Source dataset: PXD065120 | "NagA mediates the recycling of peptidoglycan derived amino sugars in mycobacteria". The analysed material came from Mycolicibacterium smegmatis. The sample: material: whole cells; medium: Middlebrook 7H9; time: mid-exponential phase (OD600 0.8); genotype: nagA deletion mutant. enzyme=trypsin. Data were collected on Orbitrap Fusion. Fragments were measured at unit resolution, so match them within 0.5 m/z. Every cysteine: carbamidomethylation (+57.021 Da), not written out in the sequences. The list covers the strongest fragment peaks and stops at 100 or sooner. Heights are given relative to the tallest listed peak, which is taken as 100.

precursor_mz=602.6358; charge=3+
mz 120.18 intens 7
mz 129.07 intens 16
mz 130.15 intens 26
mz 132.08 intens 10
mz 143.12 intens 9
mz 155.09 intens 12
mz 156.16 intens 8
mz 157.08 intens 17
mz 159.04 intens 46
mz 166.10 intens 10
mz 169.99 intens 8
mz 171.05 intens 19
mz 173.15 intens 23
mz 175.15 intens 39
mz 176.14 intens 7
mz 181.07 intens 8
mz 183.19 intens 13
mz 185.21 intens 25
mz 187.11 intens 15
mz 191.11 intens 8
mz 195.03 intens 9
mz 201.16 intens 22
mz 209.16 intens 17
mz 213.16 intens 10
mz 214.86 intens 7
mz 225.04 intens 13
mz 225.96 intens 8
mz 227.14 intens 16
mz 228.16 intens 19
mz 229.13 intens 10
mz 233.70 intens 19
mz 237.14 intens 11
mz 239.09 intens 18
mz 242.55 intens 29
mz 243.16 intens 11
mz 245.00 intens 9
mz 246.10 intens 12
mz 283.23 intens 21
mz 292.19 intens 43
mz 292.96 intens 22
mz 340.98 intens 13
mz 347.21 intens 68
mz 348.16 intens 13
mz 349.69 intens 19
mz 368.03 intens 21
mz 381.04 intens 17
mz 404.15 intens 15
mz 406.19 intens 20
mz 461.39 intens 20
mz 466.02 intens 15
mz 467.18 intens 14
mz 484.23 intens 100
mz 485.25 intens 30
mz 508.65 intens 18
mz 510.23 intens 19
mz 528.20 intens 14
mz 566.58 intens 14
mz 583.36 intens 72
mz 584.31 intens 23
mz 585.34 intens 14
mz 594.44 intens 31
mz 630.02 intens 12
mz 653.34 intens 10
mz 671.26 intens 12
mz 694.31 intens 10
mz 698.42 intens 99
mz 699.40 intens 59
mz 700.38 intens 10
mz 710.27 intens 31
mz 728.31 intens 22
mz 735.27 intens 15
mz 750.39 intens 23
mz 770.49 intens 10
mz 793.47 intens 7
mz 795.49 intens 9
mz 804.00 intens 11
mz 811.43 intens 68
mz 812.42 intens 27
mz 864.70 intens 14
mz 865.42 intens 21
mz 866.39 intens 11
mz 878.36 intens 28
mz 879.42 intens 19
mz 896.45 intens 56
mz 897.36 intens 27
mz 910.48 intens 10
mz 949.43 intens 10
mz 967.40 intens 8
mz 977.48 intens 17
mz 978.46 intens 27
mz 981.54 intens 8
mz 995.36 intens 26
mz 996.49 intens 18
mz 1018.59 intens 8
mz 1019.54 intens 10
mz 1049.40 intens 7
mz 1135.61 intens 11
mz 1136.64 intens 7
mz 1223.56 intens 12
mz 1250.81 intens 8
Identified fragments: y_1 = 175.15, y_2 = 246.10, y_3 = 347.21, y_4 = 484.23, y_5 = 583.36, y_5++ = 292.19, y_6 = 698.42, y_6++ = 349.69, y_7 = 811.43, y_8 = 910.48, y_9 = 981.54, y_11 = 1135.61, y_13++ = 694.31, b_2 = 201.16, b_6 = 671.26, b_7 = 728.31, b_9 = 896.45, b_12 = 1223.56, y_1-H2O = 157.08, y_2-H2O = 228.16, y_7-H2O = 793.47, b_7-H2O = 710.27, b_9-H2O = 878.36, b_10-H2O = 977.48, a_2 = 173.15, immonium F = 120.18, y_4 iso1 = 485.25, y_5 iso1 = 584.31, y_6 iso1 = 699.40, y_7 iso1 = 812.42, b_9-H2O iso1 = 879.42, b_9 iso1 = 897.36, y_11 iso1 = 1136.64
Candidates: {"EAFAHDGPAVIDVHTAR": "confident"}
PTMs: none
Mass error: -0.0 ppm
Bond coverage: 13 of 16
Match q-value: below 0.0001
Protein's organism: Mycolicibacterium smegmatis
Measured neutral mass: 1804.886 Da